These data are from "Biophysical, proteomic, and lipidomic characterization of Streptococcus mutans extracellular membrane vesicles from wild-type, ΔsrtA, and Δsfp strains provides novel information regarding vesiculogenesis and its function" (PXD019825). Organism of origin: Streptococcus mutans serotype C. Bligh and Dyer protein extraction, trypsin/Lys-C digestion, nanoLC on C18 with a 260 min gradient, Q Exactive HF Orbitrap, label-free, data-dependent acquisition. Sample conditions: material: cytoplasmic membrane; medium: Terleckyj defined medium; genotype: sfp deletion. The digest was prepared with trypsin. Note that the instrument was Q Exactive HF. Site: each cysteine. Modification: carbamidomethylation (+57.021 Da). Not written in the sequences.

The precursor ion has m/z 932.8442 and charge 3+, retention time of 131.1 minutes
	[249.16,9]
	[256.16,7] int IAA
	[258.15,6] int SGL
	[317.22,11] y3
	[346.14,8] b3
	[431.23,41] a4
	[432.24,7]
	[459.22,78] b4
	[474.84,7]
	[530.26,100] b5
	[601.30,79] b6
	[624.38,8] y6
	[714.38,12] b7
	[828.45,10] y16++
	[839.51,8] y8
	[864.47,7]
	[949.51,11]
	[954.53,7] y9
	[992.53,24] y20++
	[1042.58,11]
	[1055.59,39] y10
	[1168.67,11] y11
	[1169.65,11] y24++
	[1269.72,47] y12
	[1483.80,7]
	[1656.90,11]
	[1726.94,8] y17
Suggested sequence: [Gln->pyro-Glu]-QAYIAAIVSGLAGDTITITDSKGHIVAK 0.99
Modifications: cyclisation to pyroglutamate on the N-terminus
Chemical formula: C125H206N32O40
Precursor mass error: +1.4 ppm
Matched intensity: 88%
Protein match: Carbohydrate-binding domain-containing protein (SMU_63c, Q8DWI5)
Protein's organism: Streptococcus mutans
Measured neutral mass: 2795.511 Da